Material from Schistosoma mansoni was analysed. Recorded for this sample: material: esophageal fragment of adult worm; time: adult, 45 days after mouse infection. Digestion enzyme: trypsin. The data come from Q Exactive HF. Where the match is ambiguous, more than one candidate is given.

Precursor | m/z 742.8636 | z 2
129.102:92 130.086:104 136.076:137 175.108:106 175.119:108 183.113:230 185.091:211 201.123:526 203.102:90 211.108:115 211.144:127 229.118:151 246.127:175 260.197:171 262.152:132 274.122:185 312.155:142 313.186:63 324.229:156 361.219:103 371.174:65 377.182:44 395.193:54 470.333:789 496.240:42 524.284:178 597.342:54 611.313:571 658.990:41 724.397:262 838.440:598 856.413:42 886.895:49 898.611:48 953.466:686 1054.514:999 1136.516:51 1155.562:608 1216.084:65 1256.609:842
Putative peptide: EVTTTDNLSYVSR
Reliability: confident, 99%
Could also be: -
Modified residues: none
Chemical formula: C62H101N17O25
Calculated monoisotopic mass: 1483.7155 Da
Error: -1.9 ppm
Matched intensity: 71%
Cleavages seen: 11 of 12
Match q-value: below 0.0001
Protein's organism: Schistosoma mansoni
Order not shown by the fragments: E1-V2
Identified fragments: immonium Y at 136.08; internal TT-CO at 175.11; y1 at 175.12; internal TT-H2O at 185.09; a2 at 201.12; internal TT at 203.10; b2-H2O at 211.11; b2 at 229.12; y2 at 262.15; b3-H2O at 312.16; y3 at 361.22; y4 at 524.28; y5 at 611.31; y6 at 724.40; y7 at 838.44; y8 at 953.47; y9 at 1054.51; y10 at 1155.56; y11 at 1256.61